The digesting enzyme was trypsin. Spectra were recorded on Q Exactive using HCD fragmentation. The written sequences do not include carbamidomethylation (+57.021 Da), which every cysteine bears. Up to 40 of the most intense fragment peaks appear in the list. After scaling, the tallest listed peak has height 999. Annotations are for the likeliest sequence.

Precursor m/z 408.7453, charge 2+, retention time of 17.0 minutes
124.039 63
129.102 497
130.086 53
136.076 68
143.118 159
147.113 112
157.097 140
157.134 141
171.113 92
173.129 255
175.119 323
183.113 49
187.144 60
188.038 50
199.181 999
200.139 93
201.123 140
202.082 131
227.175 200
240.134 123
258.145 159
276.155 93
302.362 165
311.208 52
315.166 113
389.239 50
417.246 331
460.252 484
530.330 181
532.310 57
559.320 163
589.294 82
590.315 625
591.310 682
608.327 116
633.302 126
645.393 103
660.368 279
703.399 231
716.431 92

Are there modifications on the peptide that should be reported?
No, there is none to report.

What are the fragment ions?
y(1)-H2O+: 129.102
y(1)-NH3+: 130.086
y(1)+: 147.113
a(2)+: 199.181
b(2)+: 227.175
y(2)-H2O+: 258.145
y(2)+: 276.155
LSN internal: 315.166
y(3)+: 389.239
y(5)+: 590.315
y(6)+: 703.399

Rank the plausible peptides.
LLSNIEK (prob. 99%)

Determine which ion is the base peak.
Assignment for m/z 199.181: a(2)+, i.e. the first 2 residues (LL), charge 1+, minus CO.

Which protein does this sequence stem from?
Dot/Icm T4SS effector PpeB (ppeB, A0A128U062), residues 230 to 236 (not unique: other genes encoding it, 4).